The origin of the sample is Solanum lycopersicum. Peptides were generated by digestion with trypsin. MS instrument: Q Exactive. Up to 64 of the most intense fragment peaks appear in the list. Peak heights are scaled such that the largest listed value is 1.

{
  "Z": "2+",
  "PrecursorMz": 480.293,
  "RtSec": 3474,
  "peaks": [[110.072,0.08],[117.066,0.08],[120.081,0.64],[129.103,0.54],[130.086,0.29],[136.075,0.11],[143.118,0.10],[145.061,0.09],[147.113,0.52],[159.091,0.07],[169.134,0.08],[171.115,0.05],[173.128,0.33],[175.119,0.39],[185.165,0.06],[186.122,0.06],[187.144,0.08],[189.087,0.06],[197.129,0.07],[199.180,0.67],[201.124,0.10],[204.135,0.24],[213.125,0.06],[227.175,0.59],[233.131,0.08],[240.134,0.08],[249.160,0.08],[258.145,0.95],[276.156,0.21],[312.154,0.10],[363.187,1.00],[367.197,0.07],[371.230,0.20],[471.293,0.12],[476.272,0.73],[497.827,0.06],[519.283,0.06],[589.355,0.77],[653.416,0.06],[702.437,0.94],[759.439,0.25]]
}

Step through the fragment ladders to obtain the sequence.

Precursor neutral mass is 958.571 Da (m/z 480.293, charge state 2+).

We read the y series from the C-terminus, starting from water plus a proton (19.018):
y1 147.113: +128.095 = K
y2 276.156: +129.043 = E
y3 363.187: +87.031 = S
y4 476.272: +113.085 = L/I
y5 589.355: +113.083 = L/I
y6 702.437: +113.082 = L/I
Last y ion to whole peptide (MH+): 257.14 = perhaps E + K, or R + T (order unknown)

The b series goes from the N-terminus, and its starting value is a proton (1.007):
b2 145.061: +144.054 = perhaps G + S (order unknown)
b3 258.145: +113.084 = L/I
b4 371.230: +113.085 = L/I

The steps fix {144.054}LLLLSEK, where a mass stands for residues that they leave open. L stands for leucine or isoleucine, which have the same mass.

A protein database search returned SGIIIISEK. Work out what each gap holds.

Gap 144.054 -> SG (144.053)
Calculated mass 958.570 Da; observed 958.571 Da.

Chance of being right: 0.99
Identified fragments:
ion	m/z
a2+	117.066
y1-H2O+	129.103
y1-NH3+	130.086
GI-CO internal	143.118
b2+	145.061
y1+	147.113
GI internal	171.115
IS-CO internal	173.128
II-CO internal	199.180
IS internal	201.124
II internal	227.175
b3-H2O+	240.134
b3+	258.145
y2+	276.156
y3+	363.187
b4+	371.230
y4+	476.272
y5+	589.355
y6+	702.437